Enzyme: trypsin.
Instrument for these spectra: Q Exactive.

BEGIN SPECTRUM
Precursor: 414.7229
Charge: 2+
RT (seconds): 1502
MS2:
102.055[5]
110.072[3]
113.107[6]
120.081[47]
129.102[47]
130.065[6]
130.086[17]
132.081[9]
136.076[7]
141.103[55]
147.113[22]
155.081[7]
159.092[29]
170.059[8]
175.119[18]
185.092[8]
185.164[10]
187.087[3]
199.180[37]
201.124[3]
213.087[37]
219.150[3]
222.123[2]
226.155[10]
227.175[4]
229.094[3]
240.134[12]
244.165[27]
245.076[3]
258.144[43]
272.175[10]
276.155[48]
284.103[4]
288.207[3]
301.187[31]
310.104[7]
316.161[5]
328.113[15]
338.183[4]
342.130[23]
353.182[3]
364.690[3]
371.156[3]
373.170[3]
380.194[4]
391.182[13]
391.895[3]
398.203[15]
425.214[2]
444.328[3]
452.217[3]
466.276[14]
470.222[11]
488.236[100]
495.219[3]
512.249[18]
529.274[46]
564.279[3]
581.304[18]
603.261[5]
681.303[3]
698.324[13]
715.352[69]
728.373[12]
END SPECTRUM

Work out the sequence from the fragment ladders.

Since the precursor at m/z 414.7229 has charge 2+, its neutral mass is 827.431 Da.

y series from the C-terminal end, starting value H2O + H+ (19.018):
y1 147.113: +128.095 = K
y2 244.165: +97.052 = P
y3 301.187: +57.022 = G
y5 529.274: +228.087 = a gap that could be M + P, or N + N
y6 715.352: +186.078 = W
Whole peptide (MH+) minus the last y ion: 113.09 = L/I

Sequence with mass gaps: LW<228.087>GPK. Mass does not tell L from I, so L stands for either.

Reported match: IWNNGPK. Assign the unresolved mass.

228.087 = NN (calculated 228.086)
Peptide mass: 827.429 Da (calculated).

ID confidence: 99%
Ion assignments: 129.102 -> y1-H2O | 130.086 -> y1-NH3 | 147.113 -> y1 | 159.092 -> W immonium | 226.155 -> y2-H2O | 244.165 -> y2 | 272.175 -> a2 | 301.187 -> y3 | 398.203 -> y4-NH3 | 512.249 -> y5-NH3 | 529.274 -> y5 | 698.324 -> y6-NH3 | 715.352 -> y6